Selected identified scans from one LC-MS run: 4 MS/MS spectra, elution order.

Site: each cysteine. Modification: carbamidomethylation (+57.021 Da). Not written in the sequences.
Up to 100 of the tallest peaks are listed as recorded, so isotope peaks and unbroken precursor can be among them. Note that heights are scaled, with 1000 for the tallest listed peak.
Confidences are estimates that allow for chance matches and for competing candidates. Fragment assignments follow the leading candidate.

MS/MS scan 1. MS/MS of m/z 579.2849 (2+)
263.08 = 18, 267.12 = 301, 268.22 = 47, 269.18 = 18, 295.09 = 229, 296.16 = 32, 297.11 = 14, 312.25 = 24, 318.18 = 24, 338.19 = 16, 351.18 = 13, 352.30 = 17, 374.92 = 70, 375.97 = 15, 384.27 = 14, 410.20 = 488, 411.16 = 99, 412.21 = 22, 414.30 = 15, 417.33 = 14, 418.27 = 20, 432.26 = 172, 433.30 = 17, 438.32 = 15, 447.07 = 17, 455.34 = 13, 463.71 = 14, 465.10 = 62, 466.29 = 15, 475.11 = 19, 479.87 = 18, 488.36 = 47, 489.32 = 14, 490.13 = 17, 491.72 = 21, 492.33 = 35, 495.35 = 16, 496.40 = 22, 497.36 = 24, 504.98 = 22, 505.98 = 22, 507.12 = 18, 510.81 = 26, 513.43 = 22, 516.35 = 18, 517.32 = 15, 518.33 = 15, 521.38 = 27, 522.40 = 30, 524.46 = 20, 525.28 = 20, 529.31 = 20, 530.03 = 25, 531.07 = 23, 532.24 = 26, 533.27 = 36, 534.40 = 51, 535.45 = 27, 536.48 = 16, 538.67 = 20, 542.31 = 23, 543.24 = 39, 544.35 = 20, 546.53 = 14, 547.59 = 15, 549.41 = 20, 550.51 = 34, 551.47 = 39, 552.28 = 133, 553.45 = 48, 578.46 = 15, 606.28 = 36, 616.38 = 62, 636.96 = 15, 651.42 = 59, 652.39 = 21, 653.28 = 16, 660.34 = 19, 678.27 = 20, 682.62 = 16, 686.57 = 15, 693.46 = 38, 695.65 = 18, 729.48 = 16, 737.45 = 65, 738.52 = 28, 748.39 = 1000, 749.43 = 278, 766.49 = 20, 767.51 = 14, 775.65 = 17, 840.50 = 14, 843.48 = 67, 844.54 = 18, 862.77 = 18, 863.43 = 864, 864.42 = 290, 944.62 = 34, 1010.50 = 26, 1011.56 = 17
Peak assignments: 318.18 y4, 552.28 y6 +SF, 651.42 y7 +V, 748.39 y8 +P, 863.43 y9 +D, 432.26 y9++, 1010.50 y10 +F, 295.09 b2 +FF, 410.20 b3 +D, 606.28 b5 +PV, 693.46 b6 +S, 267.12 a2, 411.16 b3 isotope, 553.45 y6 isotope, 652.39 y7 isotope, 749.43 y8 isotope, 864.42 y9 isotope
Proposed sequence: FFDPVSFGGGK, confident
Elemental formula: C56H76N12O15
Backbone bonds with an ion: 7 of 10
Observed mass: 1156.555 Da
Order not fixed by the main ion series: G8-K11

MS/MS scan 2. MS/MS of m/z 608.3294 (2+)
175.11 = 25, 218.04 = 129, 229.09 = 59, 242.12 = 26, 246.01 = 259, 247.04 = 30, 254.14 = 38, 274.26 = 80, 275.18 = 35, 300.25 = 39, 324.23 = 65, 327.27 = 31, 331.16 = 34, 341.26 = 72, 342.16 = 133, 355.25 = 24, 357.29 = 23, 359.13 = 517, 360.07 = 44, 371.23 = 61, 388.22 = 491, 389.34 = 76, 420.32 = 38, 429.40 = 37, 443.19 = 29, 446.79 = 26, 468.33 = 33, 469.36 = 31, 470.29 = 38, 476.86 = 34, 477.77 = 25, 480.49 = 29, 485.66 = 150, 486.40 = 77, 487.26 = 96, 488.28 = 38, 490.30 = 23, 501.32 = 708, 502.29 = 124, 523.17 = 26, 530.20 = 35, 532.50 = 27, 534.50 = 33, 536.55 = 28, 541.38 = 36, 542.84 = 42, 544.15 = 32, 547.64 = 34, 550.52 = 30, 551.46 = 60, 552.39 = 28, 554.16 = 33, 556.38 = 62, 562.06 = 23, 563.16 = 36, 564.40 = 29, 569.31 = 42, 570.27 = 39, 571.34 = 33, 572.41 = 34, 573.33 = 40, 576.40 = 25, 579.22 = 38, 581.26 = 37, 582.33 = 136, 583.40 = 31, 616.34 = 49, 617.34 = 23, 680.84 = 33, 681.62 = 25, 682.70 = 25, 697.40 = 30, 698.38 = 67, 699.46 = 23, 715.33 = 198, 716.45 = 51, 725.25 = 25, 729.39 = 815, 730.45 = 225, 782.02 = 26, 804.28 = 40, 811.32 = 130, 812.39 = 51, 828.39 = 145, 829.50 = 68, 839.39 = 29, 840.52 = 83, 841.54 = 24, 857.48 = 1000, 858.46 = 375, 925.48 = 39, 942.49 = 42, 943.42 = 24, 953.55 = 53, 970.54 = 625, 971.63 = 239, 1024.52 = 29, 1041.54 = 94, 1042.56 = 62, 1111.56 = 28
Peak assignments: 175.11 y1 +R, 274.26 y2 +V, 388.22 y3 +N, 501.32 y4 +L, 729.39 y6 +EV, 857.48 y7 +Q, 970.54 y8 +L, 485.66 y8++, 246.01 b2 +NM, 359.13 b3 +L, 487.26 b4 +Q, 616.34 b5 +E, 715.33 b6 +V, 828.39 b7 +L, 942.49 b8 +N, 1041.54 b9 +V, 371.23 y3-NH3, 582.33 y5-H2O, 840.52 y7-NH3, 953.55 y8-NH3, 229.09 b2-NH3, 342.16 b3-NH3, 470.29 b4-NH3, 697.40 b6-H2O, 698.38 b6-NH3, 811.32 b7-NH3, 925.48 b8-NH3, 1024.52 b9-NH3, 218.04 a2, 331.16 a3, 360.07 b3 isotope, 389.34 y3 isotope, 488.28 b4 isotope, 502.29 y4 isotope, 617.34 b5 isotope, 699.46 b6-NH3 isotope, 716.45 b6 isotope, 730.45 y6 isotope, 812.39 b7-NH3 isotope, 829.50 b7 isotope, 841.54 y7-NH3 isotope, 858.46 y7 isotope, 943.42 b8 isotope, 971.63 y8 isotope, 1042.56 b9 isotope
Proposed sequence: NMLQEVLNVR, confident
Elemental formula: C51H90N16O16S
Backbone bonds with an ion: 8 of 9
Observed mass: 1214.644 Da
Order not fixed by the main ion series: N1-M2

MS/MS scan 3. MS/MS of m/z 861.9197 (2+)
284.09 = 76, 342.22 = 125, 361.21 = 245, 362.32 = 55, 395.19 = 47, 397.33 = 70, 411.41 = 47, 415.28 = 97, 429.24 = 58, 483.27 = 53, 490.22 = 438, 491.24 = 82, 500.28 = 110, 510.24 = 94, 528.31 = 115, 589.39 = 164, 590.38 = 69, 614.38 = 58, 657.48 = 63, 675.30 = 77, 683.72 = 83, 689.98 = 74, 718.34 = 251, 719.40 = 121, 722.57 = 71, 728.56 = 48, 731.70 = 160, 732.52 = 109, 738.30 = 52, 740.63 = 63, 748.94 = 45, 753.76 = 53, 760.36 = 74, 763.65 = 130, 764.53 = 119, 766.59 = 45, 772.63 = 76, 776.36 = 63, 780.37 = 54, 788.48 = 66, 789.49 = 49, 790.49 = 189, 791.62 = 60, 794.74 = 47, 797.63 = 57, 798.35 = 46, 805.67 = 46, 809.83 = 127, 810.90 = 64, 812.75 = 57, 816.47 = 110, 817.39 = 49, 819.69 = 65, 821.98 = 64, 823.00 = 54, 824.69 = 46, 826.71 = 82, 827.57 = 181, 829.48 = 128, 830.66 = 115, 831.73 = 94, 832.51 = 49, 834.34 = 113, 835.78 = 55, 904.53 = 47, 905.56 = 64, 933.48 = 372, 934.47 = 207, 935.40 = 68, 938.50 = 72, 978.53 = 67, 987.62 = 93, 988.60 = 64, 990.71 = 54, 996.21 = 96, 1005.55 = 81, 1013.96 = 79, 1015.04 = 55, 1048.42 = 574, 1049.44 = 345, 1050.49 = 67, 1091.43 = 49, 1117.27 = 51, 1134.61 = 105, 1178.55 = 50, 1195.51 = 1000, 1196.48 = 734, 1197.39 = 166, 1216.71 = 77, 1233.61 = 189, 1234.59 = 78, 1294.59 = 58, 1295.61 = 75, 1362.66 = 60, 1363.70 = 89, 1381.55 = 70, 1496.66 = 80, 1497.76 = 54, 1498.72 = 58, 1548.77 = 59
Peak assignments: 361.21 y2 +WR, 490.22 y3 +E, 589.39 y4 +V, 718.34 y5 +E, 933.48 y7 +SQ, 1048.42 y8 +D, 1195.51 y9 +F, 1294.59 y10 +V, 1381.55 y11 +S, 1496.66 y12 +D, 748.94 y12++, 342.22 b3 +LLD, 429.24 b4 +S, 528.31 b5 +V, 675.30 b6 +F, 790.49 b7 +D, 1005.55 b9 +SQ, 1134.61 b10 +E, 1233.61 b11 +V, 1362.66 b12 +E, 1548.77 b13 +W, 829.48 y6-NH3, 1178.55 y9-NH3, 1363.70 y11-H2O, 510.24 b5-H2O, 657.48 b6-H2O, 500.28 a5, 362.32 y2 isotope, 491.24 y3 isotope, 590.38 y4 isotope, 719.40 y5 isotope, 791.62 b7 isotope, 934.47 y7 isotope, 1049.44 y8 isotope, 1196.48 y9 isotope, 1234.59 b11 isotope, 1497.76 y12 isotope
Proposed sequence: LLDSVFDSQEVEWR, confident
Elemental formula: C77H115N19O26
Backbone bonds with an ion: 11 of 13
Observed mass: 1721.825 Da
Order not fixed by the main ion series: S8-Q9

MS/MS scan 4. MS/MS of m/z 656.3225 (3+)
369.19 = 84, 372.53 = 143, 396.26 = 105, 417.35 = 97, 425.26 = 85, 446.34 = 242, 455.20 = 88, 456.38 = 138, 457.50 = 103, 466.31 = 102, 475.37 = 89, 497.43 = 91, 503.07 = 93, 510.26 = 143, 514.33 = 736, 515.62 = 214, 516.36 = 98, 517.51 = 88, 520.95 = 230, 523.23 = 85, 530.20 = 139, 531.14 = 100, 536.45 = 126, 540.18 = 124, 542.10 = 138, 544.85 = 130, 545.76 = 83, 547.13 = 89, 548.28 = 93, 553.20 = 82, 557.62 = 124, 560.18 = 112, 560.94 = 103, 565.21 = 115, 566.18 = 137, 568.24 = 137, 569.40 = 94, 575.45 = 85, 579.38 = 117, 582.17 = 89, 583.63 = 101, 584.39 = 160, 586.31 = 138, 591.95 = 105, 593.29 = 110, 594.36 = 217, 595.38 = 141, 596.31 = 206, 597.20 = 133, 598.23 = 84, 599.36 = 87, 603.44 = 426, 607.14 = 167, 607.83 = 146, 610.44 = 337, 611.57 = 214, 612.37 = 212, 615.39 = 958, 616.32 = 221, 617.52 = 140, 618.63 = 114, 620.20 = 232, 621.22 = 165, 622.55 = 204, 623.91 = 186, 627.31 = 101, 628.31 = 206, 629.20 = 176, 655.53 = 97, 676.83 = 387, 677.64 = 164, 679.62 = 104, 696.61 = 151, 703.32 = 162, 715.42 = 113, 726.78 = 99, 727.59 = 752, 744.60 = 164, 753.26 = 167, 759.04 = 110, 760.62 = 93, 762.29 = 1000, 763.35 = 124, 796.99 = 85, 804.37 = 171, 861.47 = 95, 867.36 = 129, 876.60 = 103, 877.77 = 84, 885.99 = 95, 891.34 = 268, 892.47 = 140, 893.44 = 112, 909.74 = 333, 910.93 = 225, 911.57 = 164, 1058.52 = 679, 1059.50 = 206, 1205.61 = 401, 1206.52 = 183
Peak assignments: 417.35 y3 +LER, 514.33 y4 +P, 615.39 y5 +T, 456.38 b8++, 1058.52 b9 +F, 1205.61 b10 +F, 603.44 b10++, 676.83 b11++ +F, 727.59 b12++ +T, 762.29 y12++ or y6, 616.32 y5 isotope, 1059.50 b9 isotope, 1206.52 b10 isotope
Proposed sequence: [+42.0106]-SSDIIEHSFFFTPLER, probable
Elemental formula: C91H131N21O28
Backbone bonds with an ion: 6 of 15
Observed mass: 1965.946 Da
Order not fixed by the main ion series: S1-S8, L14-R16

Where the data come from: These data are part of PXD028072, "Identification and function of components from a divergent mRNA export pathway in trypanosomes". Biological source: Trypanosoma cruzi Dm28c. Conditions of this sample: strain: Dm28c; genotype: wild type. Proteins were proteolysed with trypsin. Spectra were acquired on LTQ Orbitrap XL ETD. Fragment m/z values are accurate only to about 0.5.